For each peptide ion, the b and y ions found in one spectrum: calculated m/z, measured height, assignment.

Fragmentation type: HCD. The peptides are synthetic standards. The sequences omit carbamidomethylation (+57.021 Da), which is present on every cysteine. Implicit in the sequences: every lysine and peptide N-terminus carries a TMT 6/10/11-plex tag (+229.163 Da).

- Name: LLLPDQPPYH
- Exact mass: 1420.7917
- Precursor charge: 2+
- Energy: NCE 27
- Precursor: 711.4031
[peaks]
(1266.729 36) b9
(909.561 100) b6
(853.384 18) y7
(781.502 89) b5
(641.304 30) y5
(569.422 56) b3
(513.246 92) y4
(456.338 10) b2
(416.193 13) y3
(343.254 8) b1
(156.077 52) y1

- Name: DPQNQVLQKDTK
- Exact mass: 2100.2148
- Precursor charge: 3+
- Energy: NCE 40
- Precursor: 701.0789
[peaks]
(1289.819 3) y7
(1190.751 11) y6
(1152.621 4) b8
(1077.667 8) y5
(1024.562 7) b7
(949.608 8) y4
(911.478 15) b6
(879.020 17) y11^2
(830.493 2) y10^2
(812.957 7) b10^2
(812.410 23) b5
(766.464 5) y9^2
(755.443 2) b9^2
(709.443 3) y8^2
(684.351 15) b4
(645.413 5) y7^2
(595.879 7) y6^2
(592.350 16) y3
(570.308 15) b3
(539.337 6) y5^2
(477.323 47) y2
(475.308 4) y4^2
(442.250 5) b2
(376.276 19) y1
(345.197 100) b1

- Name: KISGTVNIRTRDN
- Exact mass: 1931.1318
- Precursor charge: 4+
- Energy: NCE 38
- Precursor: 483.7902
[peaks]
(673.363 4) y12^2
(636.408 5) b8^2
(616.821 6) y11^2
(579.866 35) b7^2
(573.305 5) y10^2
(522.845 31) b6^2
(510.324 4) b10^3
(505.237 13) y4
(476.641 6) b9^3
(473.310 100) b5^2
(449.244 1) y12^3
(422.786 28) b4^2
(404.189 1) y3
(394.276 8) b3^2
(387.714 3) y6^2
(350.760 12) b2^2
(294.218 19) b1^2
(248.088 1) y2
(133.061 5) y1

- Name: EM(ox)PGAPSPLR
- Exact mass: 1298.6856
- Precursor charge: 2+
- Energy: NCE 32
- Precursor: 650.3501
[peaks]
(1125.581 20) b9
(941.487 19) y9
(915.444 32) b7
(794.452 100) y8
(731.360 48) b5
(697.399 6) y7
(660.322 6) b4
(640.378 9) y6
(569.341 37) y5
(506.248 43) b2
(472.288 2) y4
(471.247 4) y9^2
(397.730 2) y8^2
(385.256 15) y3
(359.213 73) b1
(288.203 2) y2
(175.119 73) y1

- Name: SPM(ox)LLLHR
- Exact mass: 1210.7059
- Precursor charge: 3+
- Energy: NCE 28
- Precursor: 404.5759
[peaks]
(787.459 4) b5
(674.374 27) b4
(651.430 17) y5
(561.290 45) b3
(538.346 41) y4
(448.263 2) y7^2
(425.262 100) y3
(414.255 2) b2
(326.219 3) y5^2
(317.202 20) b1
(312.178 32) y2
(269.677 10) y4^2
(213.135 8) y3^2
(175.119 19) y1
(156.593 4) y2^2

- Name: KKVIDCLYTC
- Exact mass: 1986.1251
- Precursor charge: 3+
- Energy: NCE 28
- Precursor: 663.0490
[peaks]
(905.049 25) b9^2
(854.525 76) b8^2
(772.994 64) b7^2
(716.452 23) b6^2
(716.274 2) y5
(636.436 40) b5^2
(587.428 2) b1
(578.923 10) b4^2
(522.381 4) b3^2
(472.847 2) b2^2
(443.159 13) y3
(280.096 100) y2
(179.048 79) y1